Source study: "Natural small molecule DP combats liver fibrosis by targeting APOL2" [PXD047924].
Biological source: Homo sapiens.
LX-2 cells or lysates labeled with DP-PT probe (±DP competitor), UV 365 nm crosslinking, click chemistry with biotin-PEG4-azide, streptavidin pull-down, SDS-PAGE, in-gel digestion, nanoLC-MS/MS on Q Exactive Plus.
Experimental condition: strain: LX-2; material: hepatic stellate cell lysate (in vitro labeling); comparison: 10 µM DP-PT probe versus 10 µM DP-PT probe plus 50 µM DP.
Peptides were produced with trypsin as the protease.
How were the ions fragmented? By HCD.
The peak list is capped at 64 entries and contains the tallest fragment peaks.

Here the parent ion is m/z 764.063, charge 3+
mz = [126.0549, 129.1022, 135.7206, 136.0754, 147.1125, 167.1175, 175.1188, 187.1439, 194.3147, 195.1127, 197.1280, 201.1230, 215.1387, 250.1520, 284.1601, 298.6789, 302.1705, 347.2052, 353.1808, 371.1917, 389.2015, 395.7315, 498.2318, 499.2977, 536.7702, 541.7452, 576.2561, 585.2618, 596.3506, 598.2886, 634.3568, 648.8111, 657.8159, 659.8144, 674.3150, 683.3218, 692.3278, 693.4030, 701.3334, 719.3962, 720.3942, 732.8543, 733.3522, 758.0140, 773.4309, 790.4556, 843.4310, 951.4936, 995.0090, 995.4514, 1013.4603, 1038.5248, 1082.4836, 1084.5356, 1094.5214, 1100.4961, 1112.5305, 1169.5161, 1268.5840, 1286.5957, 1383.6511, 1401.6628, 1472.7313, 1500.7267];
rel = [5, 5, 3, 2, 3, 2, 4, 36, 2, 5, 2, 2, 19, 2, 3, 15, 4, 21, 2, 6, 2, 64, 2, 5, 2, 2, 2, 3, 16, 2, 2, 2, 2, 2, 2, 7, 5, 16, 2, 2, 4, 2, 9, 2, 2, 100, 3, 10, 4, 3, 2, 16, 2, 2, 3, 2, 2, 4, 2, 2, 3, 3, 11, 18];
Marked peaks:
790.4556 → y8
395.7315 → y8++
187.1439 → a2
347.2052 → y7++
215.1387 → b2
1500.7267 → b15
1038.5248 → y21++
596.3506 → y6
693.4030 → y7
298.6789 → y6++
1472.7313 → a15
951.4936 → y19++
371.1917 → b4-H2O
692.3278 → b14-H2O++
499.2977 → y5
195.1127 → int PP
995.0090 → y20++
302.1705 → b3
175.1188 → y1
284.1601 → b3-H2O
1401.6628 → b14
1383.6511 → b14-H2O
843.4310 → b8
773.4309 → y8-NH3
657.8159 → b13++
201.1230 → int LS
167.1175 → int PP-CO
648.8111 → b13-H2O++
701.3334 → b14++
1084.5356 → b11
389.2015 → b4
197.1280 → b2-H2O
250.1520 → y5++
598.2886 → b12-H2O++
Proposed sequence: TLSSPSNRPSGETSVPPPPAVGR
Estimated confidence: secure
Molecular formula: C97H160N30O34; Matched intensity: 83%; Bonds covered: 12 of 22; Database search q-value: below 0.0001; From protein: Ataxin-2-like protein (ATXN2L, Q8WWM7); Residues: 421-443; Protein's organism: Homo sapiens